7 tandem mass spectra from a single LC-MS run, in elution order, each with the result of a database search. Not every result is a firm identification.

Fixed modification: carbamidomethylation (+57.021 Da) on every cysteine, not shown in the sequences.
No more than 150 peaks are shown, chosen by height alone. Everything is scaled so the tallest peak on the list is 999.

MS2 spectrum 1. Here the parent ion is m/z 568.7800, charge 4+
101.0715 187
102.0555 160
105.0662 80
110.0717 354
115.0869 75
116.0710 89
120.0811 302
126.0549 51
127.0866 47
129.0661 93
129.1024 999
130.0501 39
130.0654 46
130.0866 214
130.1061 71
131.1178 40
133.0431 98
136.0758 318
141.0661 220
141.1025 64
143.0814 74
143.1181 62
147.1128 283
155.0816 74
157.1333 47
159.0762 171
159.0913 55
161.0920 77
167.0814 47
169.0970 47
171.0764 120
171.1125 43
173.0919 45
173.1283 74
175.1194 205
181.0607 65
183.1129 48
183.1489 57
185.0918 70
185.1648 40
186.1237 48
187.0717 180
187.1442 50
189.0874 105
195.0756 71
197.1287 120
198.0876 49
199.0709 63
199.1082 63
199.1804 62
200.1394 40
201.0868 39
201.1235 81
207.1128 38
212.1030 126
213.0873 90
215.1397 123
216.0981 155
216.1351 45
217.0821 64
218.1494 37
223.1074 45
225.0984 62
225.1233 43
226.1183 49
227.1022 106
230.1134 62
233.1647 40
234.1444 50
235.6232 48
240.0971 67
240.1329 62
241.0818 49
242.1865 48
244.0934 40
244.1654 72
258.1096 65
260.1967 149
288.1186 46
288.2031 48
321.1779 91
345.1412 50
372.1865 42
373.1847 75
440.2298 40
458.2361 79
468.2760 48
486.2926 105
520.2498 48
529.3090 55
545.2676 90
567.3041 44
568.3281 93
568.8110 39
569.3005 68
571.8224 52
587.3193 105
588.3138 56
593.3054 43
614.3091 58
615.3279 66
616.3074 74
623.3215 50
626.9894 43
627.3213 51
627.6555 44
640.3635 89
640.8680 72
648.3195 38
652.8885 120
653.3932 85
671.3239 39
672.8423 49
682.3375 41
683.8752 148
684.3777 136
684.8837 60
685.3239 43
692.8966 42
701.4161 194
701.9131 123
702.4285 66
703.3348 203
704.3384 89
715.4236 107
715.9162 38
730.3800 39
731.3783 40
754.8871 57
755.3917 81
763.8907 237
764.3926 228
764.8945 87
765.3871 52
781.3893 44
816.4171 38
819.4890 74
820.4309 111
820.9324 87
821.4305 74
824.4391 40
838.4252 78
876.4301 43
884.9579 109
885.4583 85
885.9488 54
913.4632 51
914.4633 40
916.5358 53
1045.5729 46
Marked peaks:
101.0715 → imm. Q
102.0555 → imm. E
110.0717 → imm. H
129.1024 → y1-H2O
130.0866 → y1-NH3
133.0431 → imm. C(cam)
147.1128 → y1
159.0762 → a2
161.0920 → y3^2
187.0717 → b2
216.1351 → y2-H2O
234.1444 → y2
288.1186 → b3
321.1779 → y3
345.1412 → int SQE
440.2298 → y4-H2O
458.2361 → y4
545.2676 → y5
593.3054 → int PISASH
616.3074 → y6
640.3635 → y12^2
640.8680 → y12^2 13C
683.8752 → y13^2
684.3777 → y13^2 13C
684.8837 → y13^2 13C2
685.3239 → y7-H2O
703.3348 → y7
704.3384 → y7 13C
754.8871 → y14-H2O^2
755.3917 → y14-H2O^2 13C
763.8907 → y14^2
764.3926 → y14^2 13C
764.8945 → y14^2 13C2
816.4171 → y8
820.4309 → y15^2
820.9324 → y15^2 13C
821.4305 → y15^2 13C2
876.4301 → y16-NH3^2
884.9579 → y16^2
885.4583 → y16^2 13C
913.4632 → y9
914.4633 → y9 13C
Likeliest peptide: ADTSQEICSPRLPISASHSSK picked at isotope +1
Estimated confidence: leaning
Runners-up: ADTSQ[Deamidated]EICSPRLPISASHSSK (doubtful)
The extra dalton could be deamidation or an isotope peak.
Protein match: Nuclear pore complex protein Nup98-Nup96 (NUP98, P52948)
Neutral mass: 2271.091 Da (M+1 peak)

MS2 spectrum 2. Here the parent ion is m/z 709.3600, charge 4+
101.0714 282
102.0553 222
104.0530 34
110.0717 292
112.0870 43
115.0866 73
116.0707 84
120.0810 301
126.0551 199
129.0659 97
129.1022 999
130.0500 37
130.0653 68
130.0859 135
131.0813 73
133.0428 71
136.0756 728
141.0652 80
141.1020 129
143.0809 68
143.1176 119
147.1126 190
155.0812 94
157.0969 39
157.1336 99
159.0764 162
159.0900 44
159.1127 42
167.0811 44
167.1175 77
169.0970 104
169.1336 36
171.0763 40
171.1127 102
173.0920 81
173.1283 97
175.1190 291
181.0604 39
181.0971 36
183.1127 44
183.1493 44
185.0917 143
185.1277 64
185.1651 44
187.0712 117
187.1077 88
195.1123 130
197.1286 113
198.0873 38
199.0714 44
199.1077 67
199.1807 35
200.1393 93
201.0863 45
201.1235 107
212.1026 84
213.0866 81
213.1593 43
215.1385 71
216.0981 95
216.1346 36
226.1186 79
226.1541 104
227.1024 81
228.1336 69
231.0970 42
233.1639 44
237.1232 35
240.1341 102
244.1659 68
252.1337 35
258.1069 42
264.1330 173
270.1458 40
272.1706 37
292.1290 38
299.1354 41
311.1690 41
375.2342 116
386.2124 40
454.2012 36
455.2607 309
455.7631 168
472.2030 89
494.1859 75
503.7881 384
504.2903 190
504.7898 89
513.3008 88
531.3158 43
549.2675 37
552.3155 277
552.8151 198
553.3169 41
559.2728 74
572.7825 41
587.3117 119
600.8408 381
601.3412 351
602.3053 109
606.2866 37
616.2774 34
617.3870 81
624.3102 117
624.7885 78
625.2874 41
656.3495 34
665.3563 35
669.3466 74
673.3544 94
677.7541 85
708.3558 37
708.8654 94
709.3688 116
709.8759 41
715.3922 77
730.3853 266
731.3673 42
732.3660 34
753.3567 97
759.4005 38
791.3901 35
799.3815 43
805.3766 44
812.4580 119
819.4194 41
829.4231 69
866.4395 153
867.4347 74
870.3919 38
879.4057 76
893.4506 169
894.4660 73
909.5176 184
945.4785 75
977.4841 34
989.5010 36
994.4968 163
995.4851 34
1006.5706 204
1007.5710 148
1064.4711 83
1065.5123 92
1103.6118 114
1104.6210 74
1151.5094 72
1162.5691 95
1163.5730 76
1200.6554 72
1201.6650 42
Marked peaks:
101.0714 → imm. Q
102.0553 → imm. E
112.0870 → imm. R-NH3
175.1190 → y1
199.1077 → b2-NH3
216.1346 → b2
228.1336 → b5-H2O^2
237.1232 → y4-NH3^2
258.1069 → int ADA
375.2342 → y3
455.2607 → y8^2
455.7631 → y8^2 13C
503.7881 → y9^2
504.2903 → y9^2 13C
504.7898 → y9^2 13C2
552.3155 → y10^2
552.8151 → y10^2 13C
553.3169 → y10^2 13C2
587.3117 → y5
600.8408 → y11^2
601.3412 → y11^2 13C
602.3053 → b6
624.3102 → b12^2
656.3495 → y12-H2O^2
665.3563 → y12^2
715.3922 → b7
812.4580 → y7
909.5176 → y8
945.4785 → b9
1006.5706 → y9
1007.5710 → y9 13C
1103.6118 → y10
1104.6210 → y10 13C
1200.6554 → y11
1201.6650 → y11 13C
Likeliest peptide: SKGSLEITESQSADAEPPPPPKPDLSR picked at isotope +1
Estimated confidence: fairly confident
Formula: C121H197N33O45
Protein match: Palmitoyltransferase ZDHHC5 (ZDHHC5, Q9C0B5)
Neutral mass: 2833.411 Da (M+1 peak)

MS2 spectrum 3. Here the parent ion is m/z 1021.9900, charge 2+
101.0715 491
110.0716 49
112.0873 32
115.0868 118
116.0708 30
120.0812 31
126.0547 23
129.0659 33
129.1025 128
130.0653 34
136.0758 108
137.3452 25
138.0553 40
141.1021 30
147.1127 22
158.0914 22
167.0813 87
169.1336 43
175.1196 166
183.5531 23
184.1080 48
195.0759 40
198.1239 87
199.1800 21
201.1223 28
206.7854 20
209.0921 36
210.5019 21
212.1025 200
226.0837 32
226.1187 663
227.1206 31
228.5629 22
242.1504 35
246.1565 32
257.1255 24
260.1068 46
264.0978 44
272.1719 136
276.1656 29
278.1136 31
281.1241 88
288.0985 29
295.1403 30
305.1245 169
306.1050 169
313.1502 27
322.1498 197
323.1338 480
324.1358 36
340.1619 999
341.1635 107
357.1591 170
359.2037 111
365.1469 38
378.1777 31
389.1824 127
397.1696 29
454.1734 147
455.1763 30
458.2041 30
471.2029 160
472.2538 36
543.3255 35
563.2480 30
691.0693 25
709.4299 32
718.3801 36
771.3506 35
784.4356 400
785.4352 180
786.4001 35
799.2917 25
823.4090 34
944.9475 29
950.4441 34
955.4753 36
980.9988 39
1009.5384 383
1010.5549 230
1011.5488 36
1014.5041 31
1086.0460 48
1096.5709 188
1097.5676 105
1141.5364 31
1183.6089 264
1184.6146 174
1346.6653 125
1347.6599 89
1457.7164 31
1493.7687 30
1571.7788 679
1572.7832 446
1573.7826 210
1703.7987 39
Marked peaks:
101.0715 → imm. Q
112.0873 → imm. R-NH3
136.0758 → imm. Y
158.0914 → y1-NH3
175.1196 → y1
184.1080 → a2
195.0759 → b2-NH3
198.1239 → int PQ-CO
201.1223 → int LS
212.1025 → b2
226.1187 → int PQ
227.1206 → int PQ 13C
260.1068 → int QM
272.1719 → y2
295.1403 → int SPQ-H2O
313.1502 → int SPQ
322.1498 → b3-H2O
323.1338 → b3-NH3
324.1358 → b3-NH3 13C
340.1619 → b3
341.1635 → b3 13C
357.1591 → int PQM
359.2037 → y3
389.1824 → int PQY
454.1734 → b4-NH3
455.1763 → b4-NH3 13C
471.2029 → b4
543.3255 → y5
563.2480 → int PQYSS
784.4356 → y8
785.4352 → y8 13C
786.4001 → y15^2
955.4753 → y18-H2O^2
1009.5384 → y10
1096.5709 → y11
1097.5676 → y11 13C
1183.6089 → y12
1184.6146 → y12 13C
1346.6653 → y13
1347.6599 → y13 13C
1457.7164 → y14-NH3
1571.7788 → y15
1572.7832 → y15 13C
1573.7826 → y15 13C2
Likeliest peptide: NPQMPQYSSPQPGSALSPR picked at isotope +1
Estimated confidence: fairly confident
Formula: C87H136N26O29S
Protein match: AT-rich interactive domain-containing protein 1A (ARID1A, O14497)
Neutral mass: 2041.965 Da (M+1 peak)

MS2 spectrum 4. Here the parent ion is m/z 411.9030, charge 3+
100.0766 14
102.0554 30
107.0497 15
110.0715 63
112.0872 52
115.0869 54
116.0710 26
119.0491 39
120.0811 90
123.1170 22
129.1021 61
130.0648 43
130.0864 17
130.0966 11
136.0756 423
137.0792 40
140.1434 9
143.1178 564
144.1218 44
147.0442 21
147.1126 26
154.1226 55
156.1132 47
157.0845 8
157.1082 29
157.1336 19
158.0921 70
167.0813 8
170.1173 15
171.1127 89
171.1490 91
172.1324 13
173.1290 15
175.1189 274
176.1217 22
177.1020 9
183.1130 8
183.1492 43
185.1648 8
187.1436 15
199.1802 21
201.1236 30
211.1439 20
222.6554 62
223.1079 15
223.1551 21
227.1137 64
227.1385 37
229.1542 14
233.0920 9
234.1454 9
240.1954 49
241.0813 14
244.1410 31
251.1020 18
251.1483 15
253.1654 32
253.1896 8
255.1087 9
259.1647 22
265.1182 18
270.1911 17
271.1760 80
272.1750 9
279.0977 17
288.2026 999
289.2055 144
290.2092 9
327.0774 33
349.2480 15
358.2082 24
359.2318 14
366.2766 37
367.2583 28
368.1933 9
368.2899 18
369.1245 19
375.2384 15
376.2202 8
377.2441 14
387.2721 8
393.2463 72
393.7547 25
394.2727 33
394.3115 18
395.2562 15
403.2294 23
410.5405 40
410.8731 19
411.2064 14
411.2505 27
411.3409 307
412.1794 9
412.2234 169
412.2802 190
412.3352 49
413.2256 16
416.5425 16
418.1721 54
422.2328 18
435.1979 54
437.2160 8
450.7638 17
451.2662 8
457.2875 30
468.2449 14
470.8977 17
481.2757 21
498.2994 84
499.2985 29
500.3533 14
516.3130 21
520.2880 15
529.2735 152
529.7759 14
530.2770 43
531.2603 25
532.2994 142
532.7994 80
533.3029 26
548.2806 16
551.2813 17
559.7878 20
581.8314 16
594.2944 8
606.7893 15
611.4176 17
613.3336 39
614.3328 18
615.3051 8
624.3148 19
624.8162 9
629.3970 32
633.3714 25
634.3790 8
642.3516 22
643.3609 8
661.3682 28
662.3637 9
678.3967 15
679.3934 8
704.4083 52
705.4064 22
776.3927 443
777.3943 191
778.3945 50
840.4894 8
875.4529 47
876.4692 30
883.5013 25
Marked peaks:
112.0872 → imm. R-NH3
136.0756 → imm. Y
137.0792 → imm. Y 13C
143.1178 → a2
144.1218 → a2 13C
157.1082 → y1-H2O
158.0921 → y1-NH3
171.1127 → b2
175.1189 → y1
176.1217 → y1 13C
251.1020 → int YD-CO
270.1911 → y2-H2O
271.1760 → y2-NH3
279.0977 → int YD
288.2026 → y2
289.2055 → y2 13C
290.2092 → y2 13C2
403.2294 → y3
435.1979 → int YDR
450.7638 → y7^2
451.2662 → y7^2 13C
498.2994 → y4-H2O
499.2985 → y4-H2O 13C
516.3130 → y4
532.2994 → y8^2
532.7994 → y8^2 13C
533.3029 → y8^2 13C2
548.2806 → int YDRI
581.8314 → y9^2
629.3970 → y5
883.5013 → y7-NH3
Likeliest peptide: AVYDRILDLR
Estimated confidence: confident
Formula: C55H92N16O16
Protein match: Pre-mRNA-splicing factor SYF1 (XAB2, Q9HCS7)
Neutral mass: 1232.687 Da

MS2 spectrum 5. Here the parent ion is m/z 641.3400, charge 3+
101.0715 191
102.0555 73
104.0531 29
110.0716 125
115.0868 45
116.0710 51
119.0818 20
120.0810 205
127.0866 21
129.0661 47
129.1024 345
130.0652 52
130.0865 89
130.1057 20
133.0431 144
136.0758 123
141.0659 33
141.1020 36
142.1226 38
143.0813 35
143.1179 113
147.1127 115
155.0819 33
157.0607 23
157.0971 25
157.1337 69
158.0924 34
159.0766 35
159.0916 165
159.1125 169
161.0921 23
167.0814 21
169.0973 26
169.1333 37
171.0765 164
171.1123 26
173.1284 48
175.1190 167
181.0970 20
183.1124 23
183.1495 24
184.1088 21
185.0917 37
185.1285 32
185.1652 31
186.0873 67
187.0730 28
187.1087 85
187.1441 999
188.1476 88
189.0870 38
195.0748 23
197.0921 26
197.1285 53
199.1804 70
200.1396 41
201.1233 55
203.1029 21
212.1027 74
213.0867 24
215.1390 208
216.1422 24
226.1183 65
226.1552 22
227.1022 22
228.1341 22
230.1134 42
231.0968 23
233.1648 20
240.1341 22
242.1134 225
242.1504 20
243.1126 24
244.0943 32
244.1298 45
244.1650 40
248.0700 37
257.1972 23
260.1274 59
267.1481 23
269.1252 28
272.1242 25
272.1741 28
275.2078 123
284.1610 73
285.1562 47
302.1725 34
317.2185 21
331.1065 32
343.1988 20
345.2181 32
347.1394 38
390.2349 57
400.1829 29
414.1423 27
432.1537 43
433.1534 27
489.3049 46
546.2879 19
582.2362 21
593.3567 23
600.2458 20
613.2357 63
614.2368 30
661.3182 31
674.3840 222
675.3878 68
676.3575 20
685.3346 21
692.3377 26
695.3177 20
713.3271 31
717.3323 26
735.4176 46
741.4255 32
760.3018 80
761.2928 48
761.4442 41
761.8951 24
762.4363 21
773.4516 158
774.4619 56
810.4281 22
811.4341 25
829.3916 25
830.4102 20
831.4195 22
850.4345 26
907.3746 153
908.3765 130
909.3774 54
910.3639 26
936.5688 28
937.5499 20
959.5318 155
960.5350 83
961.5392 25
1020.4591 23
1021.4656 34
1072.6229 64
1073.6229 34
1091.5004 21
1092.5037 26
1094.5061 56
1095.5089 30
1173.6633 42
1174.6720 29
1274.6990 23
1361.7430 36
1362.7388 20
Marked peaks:
101.0715 → imm. Q
129.1024 → y1-H2O
130.0865 → y1-NH3
130.1057 → y1-H2O 13C
133.0431 → imm. C(cam)
147.1127 → y1
159.0916 → imm. W
187.1087 → y3-NH3^2
187.1441 → a2
188.1476 → a2 13C
197.1285 → b2-H2O
215.1390 → b2
216.1422 → b2 13C
257.1972 → y2-H2O
275.2078 → y2
284.1610 → b3-H2O
285.1562 → int VGQ
302.1725 → b3
343.1988 → int VDK
347.1394 → int SVC
390.2349 → y3
400.1829 → int GQVD
489.3049 → y4
674.3840 → y6
675.3878 → y6 13C
773.4516 → y7
774.4619 → y7 13C
959.5318 → y8
960.5350 → y8 13C
961.5392 → y8 13C2
1072.6229 → y9
1073.6229 → y9 13C
1173.6633 → y10
1174.6720 → y10 13C
1361.7430 → y12
1362.7388 → y12 13C
Likeliest peptide: TLSVCSTTLWVGQVDKK
Estimated confidence: confident
Formula: C84H140N22O27S
Protein match: SR-related and CTD-associated factor 8 (SCAF8, Q9UPN6)
Neutral mass: 1920.998 Da

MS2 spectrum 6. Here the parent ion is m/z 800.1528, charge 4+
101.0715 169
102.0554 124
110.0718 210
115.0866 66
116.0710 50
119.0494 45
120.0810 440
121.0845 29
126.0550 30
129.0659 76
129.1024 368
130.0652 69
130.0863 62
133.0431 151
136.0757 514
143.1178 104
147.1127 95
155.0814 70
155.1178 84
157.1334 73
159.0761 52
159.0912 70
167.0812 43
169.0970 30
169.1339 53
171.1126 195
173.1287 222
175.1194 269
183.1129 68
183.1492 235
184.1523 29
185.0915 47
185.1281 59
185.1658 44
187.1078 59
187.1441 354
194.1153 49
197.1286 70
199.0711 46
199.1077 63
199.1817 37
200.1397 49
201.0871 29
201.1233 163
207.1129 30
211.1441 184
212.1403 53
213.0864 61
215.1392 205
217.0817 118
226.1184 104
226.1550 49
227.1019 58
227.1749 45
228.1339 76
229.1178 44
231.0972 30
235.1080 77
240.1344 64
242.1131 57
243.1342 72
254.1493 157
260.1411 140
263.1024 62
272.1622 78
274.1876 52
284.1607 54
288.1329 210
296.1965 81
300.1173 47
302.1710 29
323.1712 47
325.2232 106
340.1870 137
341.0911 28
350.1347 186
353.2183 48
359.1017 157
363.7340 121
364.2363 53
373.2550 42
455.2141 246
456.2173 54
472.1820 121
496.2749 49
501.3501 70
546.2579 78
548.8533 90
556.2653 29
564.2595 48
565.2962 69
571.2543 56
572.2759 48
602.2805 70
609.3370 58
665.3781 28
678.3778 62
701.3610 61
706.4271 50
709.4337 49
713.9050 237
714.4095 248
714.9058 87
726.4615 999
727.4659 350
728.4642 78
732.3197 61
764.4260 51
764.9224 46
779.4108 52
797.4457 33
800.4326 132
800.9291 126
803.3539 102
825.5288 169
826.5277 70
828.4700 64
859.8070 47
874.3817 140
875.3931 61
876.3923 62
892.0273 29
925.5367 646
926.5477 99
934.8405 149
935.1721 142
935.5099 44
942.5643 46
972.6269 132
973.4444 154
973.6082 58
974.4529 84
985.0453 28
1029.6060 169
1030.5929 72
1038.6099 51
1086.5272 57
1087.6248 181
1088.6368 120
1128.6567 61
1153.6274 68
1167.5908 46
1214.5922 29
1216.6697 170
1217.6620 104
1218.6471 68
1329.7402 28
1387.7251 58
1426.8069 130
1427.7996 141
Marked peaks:
101.0715 → imm. Q
102.0554 → imm. E
110.0718 → imm. H
120.0810 → imm. F
121.0845 → imm. F 13C
136.0757 → imm. Y
143.1178 → a2
171.1126 → b2
175.1194 → y1
254.1493 → b3-H2O
272.1622 → b3
274.1876 → y2
340.1870 → int PLE
353.2183 → b4-H2O
363.7340 → y6^2
364.2363 → y6^2 13C
373.2550 → y3
455.2141 → int PLED
456.2173 → int PLED 13C
501.3501 → y4
602.2805 → int PLEDF
665.3781 → y11^2
709.4337 → y6-NH3
713.9050 → y12^2
714.4095 → y12^2 13C
714.9058 → y12^2 13C2
726.4615 → y6
727.4659 → y6 13C
728.4642 → y6 13C2
764.4260 → y13^2
764.9224 → y13^2 13C
825.5288 → y7
826.5277 → y7 13C
1087.6248 → y9
1088.6368 → y9 13C
1216.6697 → y10
1329.7402 → y11
1426.8069 → y12
1427.7996 → y12 13C
Likeliest peptide: IGTVSIFHM[Oxidation]SDSYSETPLEDFVPQKVVR
Estimated confidence: fairly confident
Formula: C143H221N35O46S
Protein match: Protein RRP5 homolog (PDCD11, Q14690)
Neutral mass: 3196.582 Da

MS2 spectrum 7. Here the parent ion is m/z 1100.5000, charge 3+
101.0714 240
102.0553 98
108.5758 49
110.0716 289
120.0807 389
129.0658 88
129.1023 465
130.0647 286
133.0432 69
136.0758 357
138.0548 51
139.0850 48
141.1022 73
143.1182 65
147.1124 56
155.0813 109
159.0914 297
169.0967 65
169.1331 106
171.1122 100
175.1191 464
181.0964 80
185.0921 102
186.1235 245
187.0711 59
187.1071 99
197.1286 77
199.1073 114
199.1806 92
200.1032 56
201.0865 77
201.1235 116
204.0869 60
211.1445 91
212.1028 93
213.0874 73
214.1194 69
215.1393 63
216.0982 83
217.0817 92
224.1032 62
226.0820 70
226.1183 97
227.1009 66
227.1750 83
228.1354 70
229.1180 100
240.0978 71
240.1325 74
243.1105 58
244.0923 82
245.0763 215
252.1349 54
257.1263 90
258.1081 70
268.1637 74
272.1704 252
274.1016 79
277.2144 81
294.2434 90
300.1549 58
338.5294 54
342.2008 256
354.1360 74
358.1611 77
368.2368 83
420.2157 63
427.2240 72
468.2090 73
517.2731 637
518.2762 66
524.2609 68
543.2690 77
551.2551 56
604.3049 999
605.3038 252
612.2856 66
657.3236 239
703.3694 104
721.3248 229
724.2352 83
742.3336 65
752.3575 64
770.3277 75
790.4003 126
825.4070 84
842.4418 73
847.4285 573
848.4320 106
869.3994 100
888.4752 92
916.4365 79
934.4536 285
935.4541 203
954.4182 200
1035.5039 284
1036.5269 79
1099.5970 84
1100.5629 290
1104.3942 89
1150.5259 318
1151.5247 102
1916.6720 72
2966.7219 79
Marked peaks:
101.0714 → imm. Q
102.0553 → imm. E
159.0914 → imm. W
175.1191 → y1
199.1806 → a2
227.1750 → b2
274.1016 → int SAD
342.2008 → b3
358.1611 → int Q[Deamidated]DL
420.2157 → y4
517.2731 → y5
518.2762 → y5 13C
604.3049 → y6
605.3038 → y6 13C
703.3694 → y7
790.4003 → y8
847.4285 → y9
848.4320 → y9 13C
916.4365 → y10-H2O
934.4536 → y10
935.4541 → y10 13C
1035.5039 → y11
1150.5259 → y12
1151.5247 → y12 13C
Likeliest peptide: LLDVSSSQQ[Deamidated]DLSSWSSADELDTSGSVSPTSGR
Estimated confidence: tentative
Runners-up: LLDVSSSQ[Deamidated]QDLSSWSSADELDTSGSVSPTSGR (doubtful); LLDVSSSQQDLSSWSSADELDTSGSVSPTSGR picked at isotope +1 (doubtful)
Protein match: Nesprin-1 (SYNE1, Q8NF91)
Neutral mass: 3298.478 Da

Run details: Source organism: Homo sapiens. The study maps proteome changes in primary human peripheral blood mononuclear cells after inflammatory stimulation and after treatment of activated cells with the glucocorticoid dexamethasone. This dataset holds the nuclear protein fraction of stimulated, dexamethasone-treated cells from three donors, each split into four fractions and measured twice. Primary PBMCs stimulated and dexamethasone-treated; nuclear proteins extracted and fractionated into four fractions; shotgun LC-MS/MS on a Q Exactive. Conditions of this sample: material: peripheral blood mononuclear cells; treatment: inflammatory stimulation plus dexamethasone; extract: nuclear proteins; method: Q Exactive LC-MS/MS. For digestion, trypsin was used. For these spectra the fragmentation method was HCD.